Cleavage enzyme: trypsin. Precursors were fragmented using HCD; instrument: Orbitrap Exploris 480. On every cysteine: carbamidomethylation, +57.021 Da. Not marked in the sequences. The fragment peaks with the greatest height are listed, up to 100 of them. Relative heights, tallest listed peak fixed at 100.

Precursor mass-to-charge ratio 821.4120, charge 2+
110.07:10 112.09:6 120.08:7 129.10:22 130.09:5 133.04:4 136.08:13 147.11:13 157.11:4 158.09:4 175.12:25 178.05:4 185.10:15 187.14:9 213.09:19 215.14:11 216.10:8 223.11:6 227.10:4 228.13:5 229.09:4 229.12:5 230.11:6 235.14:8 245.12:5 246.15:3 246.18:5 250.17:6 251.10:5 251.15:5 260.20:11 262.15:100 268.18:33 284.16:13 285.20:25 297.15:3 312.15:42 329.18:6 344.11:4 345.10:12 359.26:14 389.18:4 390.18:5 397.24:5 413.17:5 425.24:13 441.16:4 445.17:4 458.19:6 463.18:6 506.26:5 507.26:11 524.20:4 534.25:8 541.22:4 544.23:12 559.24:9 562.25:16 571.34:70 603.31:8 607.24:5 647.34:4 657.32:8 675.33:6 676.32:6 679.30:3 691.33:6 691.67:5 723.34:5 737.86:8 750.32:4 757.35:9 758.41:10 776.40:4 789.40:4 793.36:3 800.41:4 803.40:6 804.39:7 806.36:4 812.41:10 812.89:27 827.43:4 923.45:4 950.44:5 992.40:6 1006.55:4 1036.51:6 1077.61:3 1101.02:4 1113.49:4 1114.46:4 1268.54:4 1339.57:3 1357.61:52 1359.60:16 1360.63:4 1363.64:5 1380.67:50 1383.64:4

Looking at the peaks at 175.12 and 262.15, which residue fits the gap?
The separation is 87.03, consistent with serine (S) at residue mass 87.03.

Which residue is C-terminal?
Arginine, i.e. R.

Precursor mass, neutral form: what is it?
The expression (m/z − 1.00728) × 2 evaluates to 1640.809 Da.

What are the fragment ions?
Imm-R-NH3 = 112.09; Imm-F = 120.08; Imm-C(cam) = 133.04; Imm-Y = 136.08; y(1)-H2O = 157.11; y(1)-NH3 = 158.09; y(1) = 175.12; y(2)-NH3 = 245.12; y(2) = 262.15; b(2)-NH3 = 268.18; b(2) = 285.20; y(11)++ = 679.30; y(6) = 750.32; y(12)++ = 757.35; precursor-H2O++ = 812.41; precursor-NH3++ = 812.89; y(8) = 950.44; b(8) = 1006.55; y(9) = 1113.49; y(11) = 1357.61; b(11)-NH3 = 1363.64; b(11) = 1380.67

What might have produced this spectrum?
KRPFYSINVCDSR - very strong

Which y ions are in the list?
y1, y2, y6, y8, y9, y11 and y12.